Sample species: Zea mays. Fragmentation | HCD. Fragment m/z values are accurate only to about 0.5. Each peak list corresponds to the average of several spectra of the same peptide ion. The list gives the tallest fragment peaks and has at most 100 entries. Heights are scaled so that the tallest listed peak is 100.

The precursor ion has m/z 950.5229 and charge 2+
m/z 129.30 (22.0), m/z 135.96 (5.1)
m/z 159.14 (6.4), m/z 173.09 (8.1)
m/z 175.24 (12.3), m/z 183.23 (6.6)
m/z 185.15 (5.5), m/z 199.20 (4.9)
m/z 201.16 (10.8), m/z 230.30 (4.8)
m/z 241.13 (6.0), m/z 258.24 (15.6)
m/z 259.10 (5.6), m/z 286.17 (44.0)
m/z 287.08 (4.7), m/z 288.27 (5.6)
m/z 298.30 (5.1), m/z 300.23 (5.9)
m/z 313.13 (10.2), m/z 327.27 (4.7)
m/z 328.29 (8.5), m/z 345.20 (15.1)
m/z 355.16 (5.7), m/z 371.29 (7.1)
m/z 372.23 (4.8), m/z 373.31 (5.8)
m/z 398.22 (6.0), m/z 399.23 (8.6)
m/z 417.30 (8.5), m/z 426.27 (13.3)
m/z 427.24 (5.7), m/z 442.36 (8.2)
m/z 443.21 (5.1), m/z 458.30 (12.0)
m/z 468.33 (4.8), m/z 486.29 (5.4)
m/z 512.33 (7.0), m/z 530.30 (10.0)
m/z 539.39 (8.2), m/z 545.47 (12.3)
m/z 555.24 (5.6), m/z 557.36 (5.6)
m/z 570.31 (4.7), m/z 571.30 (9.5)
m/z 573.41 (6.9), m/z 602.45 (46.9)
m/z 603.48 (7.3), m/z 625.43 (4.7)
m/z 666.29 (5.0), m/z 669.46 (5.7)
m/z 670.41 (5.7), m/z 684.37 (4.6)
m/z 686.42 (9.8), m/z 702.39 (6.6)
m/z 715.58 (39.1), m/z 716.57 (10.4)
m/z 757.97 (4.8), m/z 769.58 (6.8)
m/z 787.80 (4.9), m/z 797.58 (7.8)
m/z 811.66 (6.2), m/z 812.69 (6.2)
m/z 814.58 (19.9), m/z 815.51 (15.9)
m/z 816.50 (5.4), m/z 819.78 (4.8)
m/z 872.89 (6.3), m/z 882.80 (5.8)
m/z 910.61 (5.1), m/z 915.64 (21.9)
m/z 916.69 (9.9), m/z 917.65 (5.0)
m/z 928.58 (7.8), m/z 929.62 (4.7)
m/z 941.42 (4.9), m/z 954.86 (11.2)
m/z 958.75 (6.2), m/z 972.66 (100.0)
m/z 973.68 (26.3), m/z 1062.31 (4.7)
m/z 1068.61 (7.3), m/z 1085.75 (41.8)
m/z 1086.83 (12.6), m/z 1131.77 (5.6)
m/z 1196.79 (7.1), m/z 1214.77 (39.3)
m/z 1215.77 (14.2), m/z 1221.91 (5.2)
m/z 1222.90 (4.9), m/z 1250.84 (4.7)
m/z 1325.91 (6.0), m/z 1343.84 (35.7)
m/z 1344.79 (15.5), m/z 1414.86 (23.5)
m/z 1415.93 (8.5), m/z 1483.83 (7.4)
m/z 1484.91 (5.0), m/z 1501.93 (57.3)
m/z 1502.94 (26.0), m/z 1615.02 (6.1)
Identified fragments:
ion	m/z
b(2)	173.09
y(1)	175.24
a(3)	258.24
b(3)	286.17
y(2)	288.27
y(3)-H2O	327.27
y(3)-NH3	328.29
y(3)	345.20
a(4)	371.29
b(4)	399.23
y(4) or a(5)	458.30
b(5)-H2O	468.33
b(5)	486.29
b(6)-H2O	539.39
y(5)	545.47
b(6)	557.36
y(6)	602.45
y(6) 13C	603.48
b(7)	686.42
y(7)	715.58
y(7) 13C	716.57
y(8)	814.58
b(9)-H2O	910.61
y(9)	915.64
y(9) 13C	916.69
b(9)	928.58
b(9) 13C	929.62
y(10)	972.66
y(10) 13C	973.68
b(11)-H2O	1068.61
y(11)	1085.75
y(11) 13C	1086.83
y(12)-H2O	1196.79
y(12)	1214.77
y(12) 13C	1215.77
y(13)-H2O	1325.91
y(13)	1343.84
y(13) 13C	1344.79
y(14)	1414.86
y(14) 13C	1415.93
y(15)-H2O	1483.83
y(15)	1501.93
y(15) 13C	1502.94
y(16)	1615.02
Assignment: DGLISAEELGTVLGSLGLR
Probability: 0.99
Mods: none
Chemical formula: C82H142N22O29
Share of listed intensity explained: 68%
Backbone bonds with an ion: 16 of 18